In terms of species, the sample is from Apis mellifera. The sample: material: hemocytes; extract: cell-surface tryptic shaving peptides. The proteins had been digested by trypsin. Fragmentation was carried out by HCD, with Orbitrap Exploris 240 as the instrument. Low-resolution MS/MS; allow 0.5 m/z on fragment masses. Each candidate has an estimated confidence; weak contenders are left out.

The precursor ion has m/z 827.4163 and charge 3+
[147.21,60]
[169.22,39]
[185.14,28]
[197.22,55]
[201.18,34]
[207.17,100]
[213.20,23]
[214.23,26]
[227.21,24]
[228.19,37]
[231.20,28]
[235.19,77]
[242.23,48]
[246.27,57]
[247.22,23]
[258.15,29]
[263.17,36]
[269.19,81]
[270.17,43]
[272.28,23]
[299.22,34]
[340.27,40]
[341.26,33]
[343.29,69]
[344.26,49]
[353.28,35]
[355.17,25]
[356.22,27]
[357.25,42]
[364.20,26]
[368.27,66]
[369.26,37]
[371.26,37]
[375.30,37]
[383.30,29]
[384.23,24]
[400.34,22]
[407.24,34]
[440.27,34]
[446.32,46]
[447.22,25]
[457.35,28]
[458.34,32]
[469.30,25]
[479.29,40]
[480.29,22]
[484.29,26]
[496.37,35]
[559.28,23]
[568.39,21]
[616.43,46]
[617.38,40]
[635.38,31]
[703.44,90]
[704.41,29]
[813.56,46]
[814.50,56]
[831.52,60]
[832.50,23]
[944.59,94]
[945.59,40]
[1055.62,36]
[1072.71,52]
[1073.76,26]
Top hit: AYETGLQYDPGNVQLQSGLAEVK - 0.99
Molecular formula: C109H170N28O38 | Monoisotopic mass: 2479.2231 Da | Precursor mass error: +1.6 ppm | Matched intensity: 37% | Backbone bonds with an ion: 13 of 22 | Taxon: Apis mellifera | Neutral mass: 2479.227 Da
Fragment annotation:
147.21  y1
207.17  a2
228.19  y2-H2O
235.19  b2
246.27  y2
364.20  b3
375.30  y3
446.32  y4
559.28  y5
616.43  y6
635.38  b6
703.44  y7
704.41  y7 isotope
831.52  y8
832.50  y8 isotope
944.59  y9
945.59  y9 isotope
1072.71  y10
1073.76  y10 isotope